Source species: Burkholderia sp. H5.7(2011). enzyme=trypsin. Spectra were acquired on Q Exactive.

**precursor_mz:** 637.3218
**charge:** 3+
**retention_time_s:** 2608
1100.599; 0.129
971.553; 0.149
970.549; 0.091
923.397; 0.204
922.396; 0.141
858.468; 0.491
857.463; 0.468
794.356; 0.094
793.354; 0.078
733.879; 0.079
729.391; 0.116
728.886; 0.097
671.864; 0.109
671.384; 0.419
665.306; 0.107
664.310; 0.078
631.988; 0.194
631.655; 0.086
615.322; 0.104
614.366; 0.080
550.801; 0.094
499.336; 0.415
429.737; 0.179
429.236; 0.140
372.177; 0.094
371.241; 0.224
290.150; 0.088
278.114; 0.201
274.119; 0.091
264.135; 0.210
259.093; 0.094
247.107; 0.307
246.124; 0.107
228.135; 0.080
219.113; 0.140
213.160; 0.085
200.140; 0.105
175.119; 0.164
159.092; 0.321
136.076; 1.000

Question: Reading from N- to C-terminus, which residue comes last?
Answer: Arginine [R].

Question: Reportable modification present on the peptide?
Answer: No.

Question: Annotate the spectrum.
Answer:
immonium Y: 136.076
immonium W: 159.092
y1+: 175.119
internal-NL-CO: 200.140
internal-NL: 228.135
internal-EE: 259.093
a2+: 264.135
b2-H2O+: 274.119
internal-YN: 278.114
y3+: 371.241
internal-LEE: 372.177
y7++: 429.236
y4+: 499.336
y5+: 614.366
b5-H2O+: 664.310
y6+: 671.384
b6-H2O+: 793.354
y7+: 857.463
y7+ isotope: 858.468
b7-H2O+: 922.396
y8+: 970.549

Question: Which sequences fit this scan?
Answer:
- QYYNLEEIWGDKPVR - very high, 99%